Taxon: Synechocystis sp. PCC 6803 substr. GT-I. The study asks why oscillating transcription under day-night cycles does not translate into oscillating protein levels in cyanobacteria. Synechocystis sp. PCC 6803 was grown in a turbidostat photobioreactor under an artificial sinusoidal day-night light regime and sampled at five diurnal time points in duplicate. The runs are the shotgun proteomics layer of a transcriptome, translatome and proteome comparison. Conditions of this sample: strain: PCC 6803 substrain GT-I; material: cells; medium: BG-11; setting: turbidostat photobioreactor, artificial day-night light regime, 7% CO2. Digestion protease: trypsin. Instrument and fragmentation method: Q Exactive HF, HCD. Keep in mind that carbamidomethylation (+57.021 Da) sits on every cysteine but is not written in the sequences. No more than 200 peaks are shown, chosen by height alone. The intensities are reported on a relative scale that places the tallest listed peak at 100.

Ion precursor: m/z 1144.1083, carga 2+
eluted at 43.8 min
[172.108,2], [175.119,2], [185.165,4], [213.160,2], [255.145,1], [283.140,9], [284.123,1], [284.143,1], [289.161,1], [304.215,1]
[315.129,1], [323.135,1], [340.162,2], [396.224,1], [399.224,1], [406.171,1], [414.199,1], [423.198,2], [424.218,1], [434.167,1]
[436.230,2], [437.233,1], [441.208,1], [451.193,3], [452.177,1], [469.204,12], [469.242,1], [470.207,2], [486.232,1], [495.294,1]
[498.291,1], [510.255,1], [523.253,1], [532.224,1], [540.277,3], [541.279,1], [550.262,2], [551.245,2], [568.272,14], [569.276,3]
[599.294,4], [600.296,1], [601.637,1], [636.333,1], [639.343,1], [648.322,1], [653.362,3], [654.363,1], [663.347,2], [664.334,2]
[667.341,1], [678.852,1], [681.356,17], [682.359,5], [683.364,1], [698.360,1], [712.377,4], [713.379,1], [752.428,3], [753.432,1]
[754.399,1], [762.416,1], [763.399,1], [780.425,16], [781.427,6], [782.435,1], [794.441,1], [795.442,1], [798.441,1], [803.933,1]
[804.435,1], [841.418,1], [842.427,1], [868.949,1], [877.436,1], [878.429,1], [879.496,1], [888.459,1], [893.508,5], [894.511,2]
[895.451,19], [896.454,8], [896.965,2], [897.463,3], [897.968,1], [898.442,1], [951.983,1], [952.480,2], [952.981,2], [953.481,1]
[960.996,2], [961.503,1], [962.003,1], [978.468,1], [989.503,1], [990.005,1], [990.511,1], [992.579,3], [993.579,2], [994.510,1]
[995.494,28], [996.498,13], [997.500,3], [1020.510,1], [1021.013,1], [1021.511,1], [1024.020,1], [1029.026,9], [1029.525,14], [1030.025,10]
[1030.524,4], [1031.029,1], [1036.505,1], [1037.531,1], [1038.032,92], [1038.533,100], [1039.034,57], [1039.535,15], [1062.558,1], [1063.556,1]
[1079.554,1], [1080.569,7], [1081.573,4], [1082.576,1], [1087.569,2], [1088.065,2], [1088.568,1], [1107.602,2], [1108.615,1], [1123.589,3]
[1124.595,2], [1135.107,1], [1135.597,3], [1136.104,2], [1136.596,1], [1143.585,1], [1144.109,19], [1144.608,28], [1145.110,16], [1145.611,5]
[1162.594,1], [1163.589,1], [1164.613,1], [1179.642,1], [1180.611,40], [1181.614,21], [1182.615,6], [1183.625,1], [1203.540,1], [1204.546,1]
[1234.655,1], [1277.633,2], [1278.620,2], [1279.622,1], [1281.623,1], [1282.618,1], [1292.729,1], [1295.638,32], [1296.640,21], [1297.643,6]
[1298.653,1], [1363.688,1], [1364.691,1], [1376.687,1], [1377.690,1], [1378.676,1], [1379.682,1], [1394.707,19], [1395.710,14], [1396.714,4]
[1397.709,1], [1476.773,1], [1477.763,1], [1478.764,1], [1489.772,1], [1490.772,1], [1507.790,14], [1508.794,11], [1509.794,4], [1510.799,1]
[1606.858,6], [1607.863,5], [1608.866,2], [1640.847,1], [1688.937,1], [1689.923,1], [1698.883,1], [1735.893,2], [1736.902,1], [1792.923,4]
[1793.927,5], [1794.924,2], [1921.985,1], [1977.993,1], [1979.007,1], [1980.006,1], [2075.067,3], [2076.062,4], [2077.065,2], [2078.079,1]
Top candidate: LVPGQGEVIVN[+0.9840]GKPGEIYFNR
Match confidence: almost certain, 99%
Mods: deamidation on N11
Mass error: +0.5 ppm
Intensity explained: 90%
Cleavages seen: 20 of 20
Protein: Small ribosomal subunit protein uS9 (rpsI, P73293)
Protein positions: 27-47
Precursor neutral mass: 2286.202 Da
Peak identities: 175.12 y_1, 185.17 a_2, 213.16 b_2, 283.14 internal PGQ, 284.12 internal PGE, 284.14 internal PGQ isotope, 289.16 y_2, 315.13 internal QGE, 340.16 internal PGQG, 399.22 internal GEVI, 414.20 internal QGEV, 436.23 y_3, 437.23 y_3 isotope, 469.20 internal PGQGE, 470.21 internal PGQGE isotope, 495.29 b_5, 568.27 internal PGQGEV, 569.28 internal PGQGEV isotope, 599.29 y_4, 600.30 y_4 isotope, 648.32 y_11++, 653.36 a_7, 654.36 a_7 isotope, 663.35 b_7-H2O, 664.33 b_7-NH3, 681.36 b_7, 682.36 b_7 isotope, 683.36 b_7 2nd isotope, 712.38 y_5, 713.38 y_5 isotope, 752.43 a_8, 753.43 a_8 isotope, 754.40 y_13++, 762.42 b_8-H2O, 763.40 b_8-NH3, 780.43 b_8, 781.43 b_8 isotope, 782.44 b_8 2nd isotope, 803.93 y_14++, 804.44 y_14++ isotope, 841.42 y_6, 842.43 y_6 isotope, 888.46 y_16-NH3++, 893.51 b_9, 894.51 b_9 isotope, 898.44 y_7, 951.98 y_17-H2O++, 952.48 y_17-NH3++, 952.98 y_17-NH3++ isotope, 953.48 y_17-NH3++ 2nd isotope, 961.00 y_17++, 961.50 y_17++ isotope, 962.00 y_17++ 2nd isotope, 978.47 y_8-NH3, 989.50 y_18++, 990.01 y_18++ isotope, 990.51 y_18++ 2nd isotope, 992.58 b_10, 993.58 b_10 isotope, 995.49 y_8, 996.50 y_8 isotope, 997.50 y_8 2nd isotope, 1029.03 y_19-H2O++, 1029.53 y_19-NH3++, 1030.03 y_19-NH3++ isotope, 1030.52 y_19-NH3++ 2nd isotope, 1031.03 y_19-NH3++ 3rd isotope, 1038.03 y_19++, 1038.53 y_19++ isotope, 1039.03 y_19++ 2nd isotope, 1039.54 y_19++ 3rd isotope, 1087.57 y_20++, 1088.07 y_20++ isotope, 1088.57 y_20++ 2nd isotope, 1107.60 b_11, 1108.62 b_11 isotope, 1123.59 y_9, 1124.60 y_9 isotope, 1135.11 p-H2O++, 1135.60 p-NH3++, 1136.10 p-NH3++ isotope, 1136.60 p-NH3++ 2nd isotope, 1144.11 p++, 1144.61 p++ isotope, 1145.11 p++ 2nd isotope, 1145.61 p++ 3rd isotope, 1162.59 y_10-H2O, 1163.59 y_10-NH3, 1180.61 y_10, 1181.61 y_10 isotope, 1182.62 y_10 2nd isotope, 1183.63 y_10 3rd isotope, 1277.63 y_11-H2O, 1278.62 y_11-NH3, 1279.62 y_11-NH3 isotope, 1292.73 b_13, 1295.64 y_11, 1296.64 y_11 isotope, 1297.64 y_11 2nd isotope, 1298.65 y_11 3rd isotope, 1376.69 y_12-H2O, 1377.69 y_12-NH3, 1394.71 y_12, 1395.71 y_12 isotope, 1396.71 y_12 2nd isotope, 1397.71 y_12 3rd isotope, 1489.77 y_13-H2O, 1490.77 y_13-NH3, 1507.79 y_13, 1508.79 y_13 isotope, 1509.79 y_13 2nd isotope, 1510.80 y_13 3rd isotope, 1606.86 y_14, 1607.86 y_14 isotope, 1608.87 y_14 2nd isotope, 1688.94 b_17, 1735.89 y_15, 1736.90 y_15 isotope, 1792.92 y_16, 1793.93 y_16 isotope, 1794.92 y_16 2nd isotope, 1977.99 y_18, 1979.01 y_18 isotope, 1980.01 y_18 2nd isotope, 2075.07 y_19, 2076.06 y_19 isotope, 2077.07 y_19 2nd isotope, 2078.08 y_19 3rd isotope